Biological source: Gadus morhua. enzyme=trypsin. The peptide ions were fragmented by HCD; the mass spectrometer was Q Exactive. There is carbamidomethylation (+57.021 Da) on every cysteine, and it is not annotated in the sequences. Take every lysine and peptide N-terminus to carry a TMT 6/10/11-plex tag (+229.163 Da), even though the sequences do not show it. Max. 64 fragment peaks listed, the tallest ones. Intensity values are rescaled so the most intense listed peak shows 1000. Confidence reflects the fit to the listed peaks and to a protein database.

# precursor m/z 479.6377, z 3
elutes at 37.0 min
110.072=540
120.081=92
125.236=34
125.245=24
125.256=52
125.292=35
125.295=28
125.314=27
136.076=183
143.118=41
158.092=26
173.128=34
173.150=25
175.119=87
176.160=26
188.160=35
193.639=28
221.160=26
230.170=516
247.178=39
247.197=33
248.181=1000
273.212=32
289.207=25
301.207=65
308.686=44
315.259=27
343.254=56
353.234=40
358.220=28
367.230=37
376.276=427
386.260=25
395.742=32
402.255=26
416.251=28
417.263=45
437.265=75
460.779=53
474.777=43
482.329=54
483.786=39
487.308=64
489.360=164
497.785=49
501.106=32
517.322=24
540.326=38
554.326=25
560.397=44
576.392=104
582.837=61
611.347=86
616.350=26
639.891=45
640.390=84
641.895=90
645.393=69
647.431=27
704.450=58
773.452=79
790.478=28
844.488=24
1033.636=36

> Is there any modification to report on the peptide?
None to report.

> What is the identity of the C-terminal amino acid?
It is lysine (K).

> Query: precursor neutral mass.
1435.891 Da, obtained as 3 × (m/z − 1.00728).

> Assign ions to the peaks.
m/z 376.276: y1 +K
m/z 489.360: y2 +L
m/z 576.392: y3 +S
m/z 647.431: y4 +A
m/z 704.450: y5 +G
m/z 193.639: b1 2+ +R
m/z 367.230: b4 2+ +LYA
m/z 790.478: b5 +G
m/z 395.742: b5 2+
m/z 474.777: b7 2+ +AS
m/z 482.329: b2-NH3
m/z 645.393: b3-NH3
m/z 773.452: b5-NH3
m/z 844.488: b6-NH3
m/z 136.076: immonium Y
m/z 230.170: whole tag

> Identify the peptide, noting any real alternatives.
RLYAGASLK (prob. 0.99)

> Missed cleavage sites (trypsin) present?
The chain stayed uncut after R1, which makes 1.

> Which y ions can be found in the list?
y1, y2, y3, y4 and y5.

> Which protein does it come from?
thioredoxin-disulfide reductase (NADPH) (A0A8C5A2U7), residues 459 to 467 (not unique: other genes encoding it, 6).

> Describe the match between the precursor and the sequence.
With a calculated m/z of 479.6378, the error comes to -0.3 ppm.